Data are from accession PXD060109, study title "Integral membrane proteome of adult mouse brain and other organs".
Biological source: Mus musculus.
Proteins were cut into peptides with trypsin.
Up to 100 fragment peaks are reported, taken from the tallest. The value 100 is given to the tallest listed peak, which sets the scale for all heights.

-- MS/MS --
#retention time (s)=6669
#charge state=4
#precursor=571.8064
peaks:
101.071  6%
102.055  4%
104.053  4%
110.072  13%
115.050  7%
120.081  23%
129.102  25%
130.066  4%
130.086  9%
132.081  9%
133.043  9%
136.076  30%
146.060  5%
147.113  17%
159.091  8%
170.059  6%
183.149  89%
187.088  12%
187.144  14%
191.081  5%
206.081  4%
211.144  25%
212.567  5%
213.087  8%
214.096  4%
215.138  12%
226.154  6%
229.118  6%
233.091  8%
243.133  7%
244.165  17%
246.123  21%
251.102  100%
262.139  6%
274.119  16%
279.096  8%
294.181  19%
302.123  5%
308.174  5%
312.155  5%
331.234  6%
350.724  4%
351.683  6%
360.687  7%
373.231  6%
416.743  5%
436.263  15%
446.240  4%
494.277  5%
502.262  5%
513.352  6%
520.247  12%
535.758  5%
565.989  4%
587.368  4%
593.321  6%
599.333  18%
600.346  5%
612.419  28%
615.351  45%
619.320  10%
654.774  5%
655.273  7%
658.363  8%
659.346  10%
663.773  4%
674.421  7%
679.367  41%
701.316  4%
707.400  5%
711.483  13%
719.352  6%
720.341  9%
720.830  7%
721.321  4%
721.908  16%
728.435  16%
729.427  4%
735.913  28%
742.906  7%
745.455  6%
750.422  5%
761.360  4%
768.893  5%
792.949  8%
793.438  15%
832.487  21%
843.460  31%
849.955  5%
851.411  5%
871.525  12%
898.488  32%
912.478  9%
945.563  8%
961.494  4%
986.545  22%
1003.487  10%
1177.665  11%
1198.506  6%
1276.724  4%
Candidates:
- DYPLPDVAHVTMLSASQKALK | confident, 99%
Mass error: +1.4 ppm
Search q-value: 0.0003
Order not shown by the fragments: D1-Y2, P3-L4, T11-M12, S16-K18, A19-L20
Assignments: {"251.10": "a2", "898.49": "y17++", "136.08": "immonium Y", "129.10": "y1-H2O", "832.49": "y8", "599.33": "y17+++", "147.11": "y1", "728.44": "y7-NH3", "110.07": "immonium H", "520.25": "internal PDVAH", "1177.67": "y11", "619.32": "internal PDVAHV", "130.09": "y1-NH3", "279.10": "b2", "945.56": "y9", "742.91": "y14++", "674.42": "y6", "331.23": "y3", "101.07": "immonium Q", "745.46": "y7", "373.23": "y7++", "312.16": "internal PDV", "308.17": "internal VAH", "849.96": "y16++", "707.40": "y13++", "416.74": "y8++", "761.36": "b14-H2O++", "1276.72": "y12", "104.05": "immonium M", "701.32": "b6"}